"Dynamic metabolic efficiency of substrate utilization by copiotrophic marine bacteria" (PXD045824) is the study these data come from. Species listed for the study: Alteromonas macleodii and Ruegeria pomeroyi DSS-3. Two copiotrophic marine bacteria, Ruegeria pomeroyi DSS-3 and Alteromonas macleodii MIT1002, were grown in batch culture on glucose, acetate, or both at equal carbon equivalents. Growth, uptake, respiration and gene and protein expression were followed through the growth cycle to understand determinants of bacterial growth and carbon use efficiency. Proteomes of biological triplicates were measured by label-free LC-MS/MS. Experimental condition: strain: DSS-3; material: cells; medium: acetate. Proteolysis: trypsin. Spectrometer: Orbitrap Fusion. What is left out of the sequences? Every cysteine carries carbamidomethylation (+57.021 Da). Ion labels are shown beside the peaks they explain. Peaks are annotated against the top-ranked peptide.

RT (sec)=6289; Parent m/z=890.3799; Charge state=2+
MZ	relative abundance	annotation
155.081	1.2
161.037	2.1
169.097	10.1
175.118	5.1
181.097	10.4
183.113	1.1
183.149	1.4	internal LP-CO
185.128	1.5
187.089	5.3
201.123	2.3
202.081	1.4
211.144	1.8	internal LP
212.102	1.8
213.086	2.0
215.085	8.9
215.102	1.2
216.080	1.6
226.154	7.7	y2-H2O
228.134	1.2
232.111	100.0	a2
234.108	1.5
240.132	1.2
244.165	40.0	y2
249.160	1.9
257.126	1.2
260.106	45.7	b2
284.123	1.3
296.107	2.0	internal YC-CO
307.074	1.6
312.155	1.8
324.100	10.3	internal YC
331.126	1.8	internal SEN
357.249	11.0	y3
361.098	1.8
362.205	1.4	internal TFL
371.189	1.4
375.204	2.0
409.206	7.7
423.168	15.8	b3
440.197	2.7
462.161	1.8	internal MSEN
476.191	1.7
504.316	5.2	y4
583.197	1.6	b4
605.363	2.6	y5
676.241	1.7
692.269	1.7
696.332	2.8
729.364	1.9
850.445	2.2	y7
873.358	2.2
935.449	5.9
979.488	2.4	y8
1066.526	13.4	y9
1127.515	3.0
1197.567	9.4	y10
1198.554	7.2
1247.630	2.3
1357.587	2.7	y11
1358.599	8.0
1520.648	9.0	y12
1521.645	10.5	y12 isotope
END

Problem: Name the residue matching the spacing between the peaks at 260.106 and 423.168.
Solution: Observed difference: 163.062. Matching residue: tyrosine (Y). Residue mass: 163.063.

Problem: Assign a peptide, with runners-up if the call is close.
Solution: CVYCMSENMTFLPK
How sure: 0.99
Other candidates: none close
Likely also present: APQGAAEAPAAPPVDLSPDWPADAPMK (3+), giving 169.097 = b2; 375.204 = y3; 696.332 = b8; 935.449 = b11; 1127.515 = y10